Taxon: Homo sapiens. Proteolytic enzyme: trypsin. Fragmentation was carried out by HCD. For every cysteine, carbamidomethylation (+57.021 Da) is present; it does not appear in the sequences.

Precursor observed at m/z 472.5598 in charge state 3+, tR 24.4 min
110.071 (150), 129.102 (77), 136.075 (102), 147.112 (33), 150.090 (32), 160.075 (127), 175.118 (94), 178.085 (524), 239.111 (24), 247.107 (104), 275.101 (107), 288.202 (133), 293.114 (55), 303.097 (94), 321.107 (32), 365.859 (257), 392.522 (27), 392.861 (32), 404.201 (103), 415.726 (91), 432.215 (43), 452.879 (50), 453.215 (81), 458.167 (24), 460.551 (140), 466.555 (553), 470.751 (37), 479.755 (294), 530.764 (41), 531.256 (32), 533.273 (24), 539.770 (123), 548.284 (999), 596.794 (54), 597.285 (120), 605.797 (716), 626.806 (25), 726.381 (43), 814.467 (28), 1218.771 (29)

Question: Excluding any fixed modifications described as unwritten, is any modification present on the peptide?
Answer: Yes, acetylation on the N-terminus.

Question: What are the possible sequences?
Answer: [Acetyl]-YDHQREQELR [almost certain, 99%]

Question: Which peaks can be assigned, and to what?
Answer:
| m/z | ion |
|---|---|
| 548.284 | y(8)^2 |
| 605.797 | y(9)^2 |
| 466.555 | precursor-18^3 |
| 178.085 | a(1) |
| 479.755 | y(7)^2 |
| 365.859 | y(8)^3 |
| 110.071 | H immonium |
| 288.202 | y(2) |
| 539.770 | y(8)-17^2 |
| 597.285 | y(9)-17^2 |
| 404.201 | y(9)^3 |
| 136.075 | Y immonium |
| 303.097 | b(2)-18 |
| 175.118 | y(1) |
| 415.726 | y(6)^2 |
| 293.114 | a(2) |
| 596.794 | y(9)-18^2 |
| 470.751 | y(7)-18^2 |
| 321.107 | b(2) |
| 458.167 | b(3) |